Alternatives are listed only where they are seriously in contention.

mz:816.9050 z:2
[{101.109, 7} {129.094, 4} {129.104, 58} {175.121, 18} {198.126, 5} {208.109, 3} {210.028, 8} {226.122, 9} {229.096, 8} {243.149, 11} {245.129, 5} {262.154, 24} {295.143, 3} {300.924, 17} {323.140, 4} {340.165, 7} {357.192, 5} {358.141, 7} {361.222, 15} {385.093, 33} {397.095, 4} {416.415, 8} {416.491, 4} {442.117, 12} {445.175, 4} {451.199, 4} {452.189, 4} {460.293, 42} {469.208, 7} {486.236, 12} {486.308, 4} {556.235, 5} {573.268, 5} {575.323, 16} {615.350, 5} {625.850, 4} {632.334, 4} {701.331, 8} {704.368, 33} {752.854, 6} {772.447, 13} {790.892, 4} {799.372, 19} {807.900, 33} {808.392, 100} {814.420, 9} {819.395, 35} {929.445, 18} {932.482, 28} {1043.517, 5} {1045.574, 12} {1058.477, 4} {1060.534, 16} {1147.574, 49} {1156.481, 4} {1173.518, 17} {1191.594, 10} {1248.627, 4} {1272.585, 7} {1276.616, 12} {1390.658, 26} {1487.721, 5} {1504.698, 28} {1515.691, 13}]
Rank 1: KNNESQLDEDVVSR - almost certain, 99%
Molecular formula: C65H109N21O28; Calculated mass: 1631.7751 Da; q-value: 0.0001; From protein: Uncharacterized protein (C122C_0203, A0A9Q3XUS6); Organism: Leuconostoc gasicomitatum; Observed mass: 1631.795 Da; Order not shown by the fragments: none
Fragment assignments: prec-NH3²⁺ at 808.392, y10 at 1147.574, y4 at 460.293, y7 at 819.395, y6 at 704.368, prec-H2O²⁺ at 807.900, y8 at 932.482, y13 at 1504.698, y12 at 1390.658, y2 at 262.154, y1 at 175.121, b8 at 929.445, b10 at 1173.518, y5 at 575.323, y9 at 1060.534, y3 at 361.222, b4 at 486.236, y11 at 1276.616, b2 at 243.149, b2-NH3 at 226.122, b7 at 814.420, int. NN at 229.096, b6 at 701.331, b4-NH3 at 469.208, int. NNE at 358.141, a1 at 101.109, b3-NH3 at 340.165, b11 at 1272.585, y13²⁺ at 752.854, y9-NH3 at 1043.517, b5-NH3 at 556.235, b5 at 573.268, y2-NH3 at 245.129, b3 at 357.192, b10-NH3 at 1156.481, b9 at 1058.477, int. NNES at 445.175

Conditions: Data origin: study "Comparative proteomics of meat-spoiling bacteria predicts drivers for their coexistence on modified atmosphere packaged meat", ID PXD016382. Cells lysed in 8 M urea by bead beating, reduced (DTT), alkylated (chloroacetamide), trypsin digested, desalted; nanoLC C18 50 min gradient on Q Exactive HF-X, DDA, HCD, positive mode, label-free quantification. Sample details: material: bacterial cells; medium: meat simulation medium; time: exponential growth phase. The protease here was trypsin. The instrument was Q Exactive HF-X, and the fragmentation method was HCD.